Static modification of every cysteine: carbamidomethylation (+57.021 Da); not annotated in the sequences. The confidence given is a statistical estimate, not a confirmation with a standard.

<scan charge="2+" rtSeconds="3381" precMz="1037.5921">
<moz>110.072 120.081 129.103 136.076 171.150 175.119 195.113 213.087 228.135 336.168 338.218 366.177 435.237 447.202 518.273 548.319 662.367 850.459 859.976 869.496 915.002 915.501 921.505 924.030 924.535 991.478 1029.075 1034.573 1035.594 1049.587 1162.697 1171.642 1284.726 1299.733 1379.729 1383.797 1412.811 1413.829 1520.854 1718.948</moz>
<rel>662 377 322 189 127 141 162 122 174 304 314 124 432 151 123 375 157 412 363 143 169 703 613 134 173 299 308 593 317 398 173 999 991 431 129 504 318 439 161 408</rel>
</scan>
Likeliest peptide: KVQPTHVIHLAAMVGGLFR
Chance of being right: 0.99
Next best: -
Formula: C95H156N28O22S
Error: +1.3 ppm
Explained intensity: 67%
Source protein: GDP-L-fucose synthase (GFUS, Q13630)
Neutral mass: 2073.170 Da
Order taken from the database: K1-Q3, P4-T5, A12-F18
Peak annotations: 175.119 is y1+ +R, 850.459 is y8+, 921.505 is y9+ +A, 1034.573 is y10+ +L, 1171.642 is y11+ +H, 1284.726 is y12+ +I, 1383.797 is y13+ +V, 1520.854 is y14+ +H, 1718.948 is y16+ +PT, 859.976 is y16++, 915.002 is y17-H2O++, 915.501 is y17-NH3++, 338.218 is b3-H2O+, 1029.075 is parent-NH3++, 228.135 is internal VQ, 336.168 is internal PTH, 435.237 is internal PTHV, 548.319 is internal PTHVI, 110.072 is immonium H, 120.081 is immonium F

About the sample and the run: Organism: Homo sapiens. Ions fragmented via HCD.